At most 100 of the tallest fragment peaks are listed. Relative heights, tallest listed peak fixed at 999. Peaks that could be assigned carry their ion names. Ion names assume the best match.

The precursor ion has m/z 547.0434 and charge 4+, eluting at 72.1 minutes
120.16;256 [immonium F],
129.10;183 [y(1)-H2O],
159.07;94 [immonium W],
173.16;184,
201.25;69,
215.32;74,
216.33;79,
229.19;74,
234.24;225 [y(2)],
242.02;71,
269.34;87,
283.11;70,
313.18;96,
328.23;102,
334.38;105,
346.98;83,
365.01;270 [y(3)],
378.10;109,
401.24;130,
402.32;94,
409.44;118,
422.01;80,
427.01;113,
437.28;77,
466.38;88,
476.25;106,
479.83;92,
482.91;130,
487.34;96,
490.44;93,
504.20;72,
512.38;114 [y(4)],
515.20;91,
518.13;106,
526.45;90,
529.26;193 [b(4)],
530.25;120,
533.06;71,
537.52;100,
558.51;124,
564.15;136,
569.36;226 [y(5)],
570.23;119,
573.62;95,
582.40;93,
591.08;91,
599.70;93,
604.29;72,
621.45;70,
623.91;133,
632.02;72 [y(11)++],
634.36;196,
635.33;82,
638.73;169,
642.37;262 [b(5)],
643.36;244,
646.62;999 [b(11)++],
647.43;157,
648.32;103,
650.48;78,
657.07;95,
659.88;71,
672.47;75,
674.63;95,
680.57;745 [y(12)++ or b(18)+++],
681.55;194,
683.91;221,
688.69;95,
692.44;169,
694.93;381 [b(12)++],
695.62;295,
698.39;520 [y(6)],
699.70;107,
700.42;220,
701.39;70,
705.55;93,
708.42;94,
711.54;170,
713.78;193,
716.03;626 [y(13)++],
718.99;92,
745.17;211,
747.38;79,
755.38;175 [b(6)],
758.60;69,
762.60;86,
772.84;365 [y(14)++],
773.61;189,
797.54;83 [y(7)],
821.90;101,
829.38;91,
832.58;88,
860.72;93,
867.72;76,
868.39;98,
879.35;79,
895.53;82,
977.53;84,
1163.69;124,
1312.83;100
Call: KWDVLIAPRPDPVEGFMSK
Match probability: 0.99
PTMs: none | Calculated mass: 2184.1401 Da | Precursor error: +2.0 ppm | Explained intensity: 39% | Cleavages seen: 11 of 18 | Protein match: Amidinotransferase (gatm, A0A1S1P0T0) | Protein positions: 307-325 | Taxon: Methylorubrum extorquens

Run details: In terms of species, the sample is from Methylorubrum extorquens PA1. Sample details: strain: PA1; material: bacterial cells. Proteins were subjected to digestion with trypsin. How were the spectra acquired? On Orbitrap Fusion, using HCD. Fragment masses are of low resolution, good to about 0.5 m/z.